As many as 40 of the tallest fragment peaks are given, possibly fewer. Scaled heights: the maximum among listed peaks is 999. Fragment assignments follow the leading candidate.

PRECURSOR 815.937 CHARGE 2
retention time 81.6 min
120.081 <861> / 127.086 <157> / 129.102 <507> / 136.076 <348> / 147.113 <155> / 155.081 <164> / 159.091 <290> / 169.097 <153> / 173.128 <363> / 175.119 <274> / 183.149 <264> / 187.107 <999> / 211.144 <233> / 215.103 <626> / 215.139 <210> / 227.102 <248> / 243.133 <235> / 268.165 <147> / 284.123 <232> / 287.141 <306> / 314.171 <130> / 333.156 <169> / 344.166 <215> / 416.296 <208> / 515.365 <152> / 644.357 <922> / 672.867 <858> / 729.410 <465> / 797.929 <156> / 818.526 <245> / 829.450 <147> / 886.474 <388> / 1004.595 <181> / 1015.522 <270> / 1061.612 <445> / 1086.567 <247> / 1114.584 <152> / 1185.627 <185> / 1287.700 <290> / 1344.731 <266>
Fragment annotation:
imm(F): 120.081
internal-GP-CO: 127.086
internal-GP: 155.081
y1: 175.119
internal-PE: 227.102
internal-LGP: 268.165
internal-GPE: 284.123
b2: 287.141
b3: 344.166
y3: 416.296
y4: 515.365
y12²⁺: 644.357
y13²⁺: 672.867
y14²⁺: 729.410
y7: 818.526
y9: 1004.595
y10: 1061.612
y12: 1287.700
y13: 1344.731
Leading candidate: (+42.01)-MLGPEGGEGFVVKLR
Match probability: 0.99
PTMs: acetylation on the N-terminus | Chemical formula: C73H119N19O21S | Monoisotopic mass: 1629.8549 Da | Matched intensity: 52% | Bonds covered: 9 of 14 | Taxon: Homo sapiens | Residues whose order the peaks leave open: P4-E5, G7-E8, G9-V11, K13-L14

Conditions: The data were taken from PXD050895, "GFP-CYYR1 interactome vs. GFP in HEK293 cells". Source species: Homo sapiens. The sample: strain: HEK293; material: cell lysate; extract: GFP-Trap affinity pull-down. The digest was prepared with trypsin. The spectra come from Q Exactive HF-X, and fragmentation was by HCD.